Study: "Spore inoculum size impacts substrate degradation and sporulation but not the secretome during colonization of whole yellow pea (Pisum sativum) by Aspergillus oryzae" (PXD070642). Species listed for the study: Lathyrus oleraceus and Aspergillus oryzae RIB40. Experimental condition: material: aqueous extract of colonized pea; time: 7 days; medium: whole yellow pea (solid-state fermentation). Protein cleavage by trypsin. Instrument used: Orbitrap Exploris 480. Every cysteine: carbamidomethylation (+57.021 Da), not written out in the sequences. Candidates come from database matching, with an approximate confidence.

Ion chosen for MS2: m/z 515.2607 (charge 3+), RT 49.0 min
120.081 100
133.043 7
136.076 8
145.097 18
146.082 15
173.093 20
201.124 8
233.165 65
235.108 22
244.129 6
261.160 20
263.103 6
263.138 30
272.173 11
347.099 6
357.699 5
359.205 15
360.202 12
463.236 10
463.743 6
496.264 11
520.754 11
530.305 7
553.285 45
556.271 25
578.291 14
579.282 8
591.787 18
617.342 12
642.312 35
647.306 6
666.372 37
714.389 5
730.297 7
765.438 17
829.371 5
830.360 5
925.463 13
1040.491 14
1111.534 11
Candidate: FLTAADCVLGHSPR (confidence 99%)
Calculated mass: 1542.7613 Da
Explained intensity: 73%
Backbone bonds with an ion: 11 of 13
Protein match: DNA, SC023 (AO090023000609, Q2UH30)
Protein positions: 63-76
Species: Aspergillus oryzae
Precursor neutral mass: 1542.760 Da
Order not fixed by the main ion series: F1-L2, P13-R14
Peak identities: immonium F (120.081), a2 (233.165), y5 (553.285), y6 (666.372), y12(2+) (642.312), y10(2+) (556.271), internal TA (173.093), b2 (261.160), internal TA-CO (145.097), y11(2+) (591.787), y7 (765.438), y3 (359.205), y9 (1040.491), y8 (925.463), y10 (1111.534), y2 (272.173), y4 (496.264), y9(2+) (520.754), y8(2+) (463.236), immonium C(cam) (133.043), internal TAA (244.129)
Apparently also in the isolation window: NWHYEVPSGLGAGR (3+, m/z 514.92): y4 (360.202), y6 (530.305), y7 (617.342), y8 (714.389), b5 (730.297)